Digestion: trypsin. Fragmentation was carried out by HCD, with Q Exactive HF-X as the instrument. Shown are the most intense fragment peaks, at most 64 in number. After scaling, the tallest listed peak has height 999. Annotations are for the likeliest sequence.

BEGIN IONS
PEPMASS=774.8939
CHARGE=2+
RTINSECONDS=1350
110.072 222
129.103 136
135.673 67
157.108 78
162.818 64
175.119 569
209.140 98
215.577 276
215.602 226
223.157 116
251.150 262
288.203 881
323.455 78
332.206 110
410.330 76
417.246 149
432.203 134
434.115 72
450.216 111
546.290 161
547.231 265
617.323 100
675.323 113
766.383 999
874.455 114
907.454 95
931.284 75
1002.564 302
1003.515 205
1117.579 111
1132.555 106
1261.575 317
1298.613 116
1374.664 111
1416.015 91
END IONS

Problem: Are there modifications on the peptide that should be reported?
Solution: No, none to report.

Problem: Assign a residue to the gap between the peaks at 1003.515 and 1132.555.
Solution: That is a gap of 129.040, so it matches glutamate (E) (residue mass 129.043).

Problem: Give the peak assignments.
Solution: 175.119 y1 +R, 288.203 y2 +L, 417.246 y3 +E, 546.290 y4 +E, 1002.564 y8, 1117.579 y9 +D, 432.203 b4, 547.231 b5 +D, 675.323 b6 +K, 874.455 b8 +AK, 1003.515 b9 +E, 1132.555 b10 +E, 1261.575 b11 +E, 1374.664 b12 +L, 157.108 y1-H2O, 766.383 precursor-NH3++

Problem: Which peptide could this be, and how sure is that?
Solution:
* GSMRDKAKEEELR, 99%